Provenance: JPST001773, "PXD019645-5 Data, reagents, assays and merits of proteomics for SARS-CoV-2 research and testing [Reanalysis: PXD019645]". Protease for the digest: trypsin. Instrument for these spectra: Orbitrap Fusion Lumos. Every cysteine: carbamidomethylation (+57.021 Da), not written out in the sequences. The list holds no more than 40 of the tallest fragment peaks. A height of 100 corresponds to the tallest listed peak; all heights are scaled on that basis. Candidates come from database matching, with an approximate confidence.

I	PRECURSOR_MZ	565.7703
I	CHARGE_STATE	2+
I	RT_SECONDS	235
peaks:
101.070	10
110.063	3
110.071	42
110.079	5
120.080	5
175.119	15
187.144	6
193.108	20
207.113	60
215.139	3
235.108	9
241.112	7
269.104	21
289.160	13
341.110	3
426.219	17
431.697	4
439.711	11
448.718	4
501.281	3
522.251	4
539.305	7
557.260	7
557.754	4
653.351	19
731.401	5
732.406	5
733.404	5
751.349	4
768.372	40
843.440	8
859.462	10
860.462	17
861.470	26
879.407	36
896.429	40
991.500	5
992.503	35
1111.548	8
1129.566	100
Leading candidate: SFQDNLHNR, probability 99%
Error: -0.4 ppm
Intensity explained: 53%
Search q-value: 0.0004
Precursor neutral mass: 1129.526 Da
Order not fixed by the main ion series: none
Matched peaks: imm Q 101.07, imm H 110.07, imm F 120.08, y1 175.12, a2 207.11, b2 235.11, y2 289.16, y3 426.22, y7-H2O++ 439.71, y7++ 448.72, y8++ 522.25, y4 539.31, parent-NH3++ 557.26, y5 653.35, y6-NH3 751.35, y6 768.37, y7-NH3 879.41, y7 896.43